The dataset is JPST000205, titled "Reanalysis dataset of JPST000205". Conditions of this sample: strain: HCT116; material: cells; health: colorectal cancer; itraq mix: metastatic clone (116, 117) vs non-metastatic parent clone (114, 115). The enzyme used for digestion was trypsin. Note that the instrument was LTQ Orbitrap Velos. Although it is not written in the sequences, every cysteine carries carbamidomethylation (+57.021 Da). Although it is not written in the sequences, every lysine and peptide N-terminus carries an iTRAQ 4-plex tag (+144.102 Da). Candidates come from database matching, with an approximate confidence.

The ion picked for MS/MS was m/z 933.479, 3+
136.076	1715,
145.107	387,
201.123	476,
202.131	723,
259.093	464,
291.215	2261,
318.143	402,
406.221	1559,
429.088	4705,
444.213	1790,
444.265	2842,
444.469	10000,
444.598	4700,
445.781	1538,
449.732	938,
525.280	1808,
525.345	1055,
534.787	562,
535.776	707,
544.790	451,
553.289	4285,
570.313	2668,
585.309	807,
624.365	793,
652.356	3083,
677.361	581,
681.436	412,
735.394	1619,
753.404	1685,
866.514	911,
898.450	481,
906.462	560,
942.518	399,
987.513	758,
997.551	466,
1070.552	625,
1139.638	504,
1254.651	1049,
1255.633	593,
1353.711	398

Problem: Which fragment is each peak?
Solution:
- y(1), 291.215
- y(4), 681.436
- y(6), 866.514
- y(7), 997.551
- y(9), 1139.638
- y(9)^2, 570.313
- y(10), 1254.651
- y(11), 1353.711
- y(11)^2, 677.361
- y(15)^2, 906.462
- b(1), 202.131
- b(3), 406.221
- b(4), 553.289
- b(5), 652.356
- b(6), 753.404
- b(8), 987.513
- b(6)-18, 735.394
- b(7)-18, 898.450
- b(9)-18, 1070.552
- a(5), 624.365
- internal VT, 201.123
- internal EE, 259.093
- imm Y, 136.076

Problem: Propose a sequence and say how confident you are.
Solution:
#1 GFGFVTYATVEEVDAAMNARPHK	99%

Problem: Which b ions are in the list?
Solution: b1, b3, b4, b5, b6 and b8.

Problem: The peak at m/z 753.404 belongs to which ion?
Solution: The ion b(6) gives the peak at m/z 753.404; it corresponds to the first 6 residues (GFGFVT), charge 1+.